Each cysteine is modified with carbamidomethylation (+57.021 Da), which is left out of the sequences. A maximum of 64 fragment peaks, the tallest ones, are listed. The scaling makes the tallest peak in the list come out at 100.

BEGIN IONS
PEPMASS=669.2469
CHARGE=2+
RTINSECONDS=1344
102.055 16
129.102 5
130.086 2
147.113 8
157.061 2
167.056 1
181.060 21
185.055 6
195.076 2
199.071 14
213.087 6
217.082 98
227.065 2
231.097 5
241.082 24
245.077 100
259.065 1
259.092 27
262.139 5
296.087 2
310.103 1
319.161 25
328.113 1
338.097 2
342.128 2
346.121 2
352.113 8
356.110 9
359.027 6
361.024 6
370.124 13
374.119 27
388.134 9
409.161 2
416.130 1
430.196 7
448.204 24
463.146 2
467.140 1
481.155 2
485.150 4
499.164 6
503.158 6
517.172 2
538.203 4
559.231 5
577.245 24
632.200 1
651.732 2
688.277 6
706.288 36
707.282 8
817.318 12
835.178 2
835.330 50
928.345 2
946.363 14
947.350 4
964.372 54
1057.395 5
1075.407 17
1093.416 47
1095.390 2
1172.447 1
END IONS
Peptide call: DEEEEEEEGDK
P(correct): 99%
Modifications: none
Theoretical neutral mass: 1336.4790 Da
Share of listed intensity explained: 85%
Source protein: Sickle tail protein homolog (KIAA1217, Q5T5P2)
Location: 1122-1132
Neutral mass: 1336.479 Da
Marked peaks:
Imm-E	102.06
y1-H2O	129.10
y1-NH3	130.09
y1	147.11
a2	217.08
b2-H2O	227.07
internal-EE-CO	231.10
internal-EE-H2O	241.08
b2	245.08
internal-EE	259.09
y2	262.14
y3	319.16
a3	346.12
b3-H2O	356.11
internal-EEE-H2O	370.12
b3	374.12
internal-EEE	388.13
y7-H2O(2+)	409.16
y4-H2O	430.20
y4	448.20
b4-H2O	485.15
b4	503.16
y9-H2O(2+)	538.20
y5-H2O	559.23
y5	577.25
b5	632.20
y6-H2O	688.28
y6	706.29
y7-H2O	817.32
y7	835.33
y8-H2O	946.36
y8-NH3	947.35
y8	964.37
y9-H2O	1075.41
y9	1093.42

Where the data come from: The material is from Homo sapiens. Sample details: material: colorectal tissue, microdissected cells (FFPE); clinical group: cancer. The peptides result from digestion with trypsin. Fragmentation mode: HCD.